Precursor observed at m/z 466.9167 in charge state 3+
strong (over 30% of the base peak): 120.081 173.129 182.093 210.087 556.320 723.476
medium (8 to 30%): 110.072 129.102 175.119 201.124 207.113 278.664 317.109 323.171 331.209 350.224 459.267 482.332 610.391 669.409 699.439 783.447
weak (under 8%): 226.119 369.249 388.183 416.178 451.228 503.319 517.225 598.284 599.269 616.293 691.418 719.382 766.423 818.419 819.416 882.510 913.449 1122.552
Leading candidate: SLSDNVNLPQGVR
ID confidence: 99%
Modifications: none; Calculated mass: 1397.7263 Da; Intensity explained: 49%; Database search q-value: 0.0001; Taxon: Mus musculus; Order not shown by the fragments: S1-L2, S3-N5, G11-V12
Explained peaks: 173.129 (a2), 175.119 (y1), 201.124 (b2), 226.119 (int. PQ), 278.664 (y5^2+), 317.109 (int. SDN), 331.209 (y3), 416.178 (int. SDNV), 459.267 (y4), 517.225 (b5), 556.320 (y5), 598.284 (b6-18), 599.269 (b6-17), 616.293 (b6), 669.409 (y6), 766.423 (y7-17), 783.447 (y7), 882.510 (y8)

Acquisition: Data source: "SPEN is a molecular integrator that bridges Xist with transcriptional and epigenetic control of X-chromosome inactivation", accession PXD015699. Sample species: Mus musculus. Nuclear extracts from 50 million cells, sonication and Benzonase digestion, overnight GFP-trap magnetic agarose immunoprecipitation, five washes. Conditions of this sample: material: nuclear extract; extract: GFP-trap immunoprecipitate. Proteins were proteolysed with trypsin. Precursors were fragmented using HCD; instrument: Q Exactive HF-X.